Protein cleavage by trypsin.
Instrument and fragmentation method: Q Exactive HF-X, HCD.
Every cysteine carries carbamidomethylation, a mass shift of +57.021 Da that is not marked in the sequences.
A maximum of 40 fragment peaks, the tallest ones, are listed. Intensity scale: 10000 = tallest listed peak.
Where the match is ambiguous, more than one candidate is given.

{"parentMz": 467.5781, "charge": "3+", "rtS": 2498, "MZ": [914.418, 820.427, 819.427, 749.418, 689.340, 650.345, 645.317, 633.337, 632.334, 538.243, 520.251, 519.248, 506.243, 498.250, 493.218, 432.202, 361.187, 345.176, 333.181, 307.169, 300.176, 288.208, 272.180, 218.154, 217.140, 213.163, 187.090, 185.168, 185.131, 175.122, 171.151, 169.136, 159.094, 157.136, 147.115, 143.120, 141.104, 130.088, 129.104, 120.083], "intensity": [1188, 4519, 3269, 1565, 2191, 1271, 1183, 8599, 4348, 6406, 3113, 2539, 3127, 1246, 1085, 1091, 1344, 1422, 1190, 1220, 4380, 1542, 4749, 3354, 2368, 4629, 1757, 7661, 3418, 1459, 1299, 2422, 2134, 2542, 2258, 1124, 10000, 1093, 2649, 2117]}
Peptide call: VILPDAM(+15.99)FHGER - firm
Modified residues: oxidation on M7; Molecular formula: C62H97N17O18S; Theoretical neutral mass: 1399.6918 Da; Error: +14.7 ppm; Bond coverage: 7 of 11; Neutral mass: 1399.712 Da
Fragment ions:
m/z 120.083: immonium F
m/z 175.122: y1
m/z 185.168: a2
m/z 213.163: b2
m/z 361.187: y3
m/z 432.202: y7 2+
m/z 498.250: y4
m/z 506.243: y9-CH4SO 2+
m/z 538.243: y9 2+
m/z 645.317: y5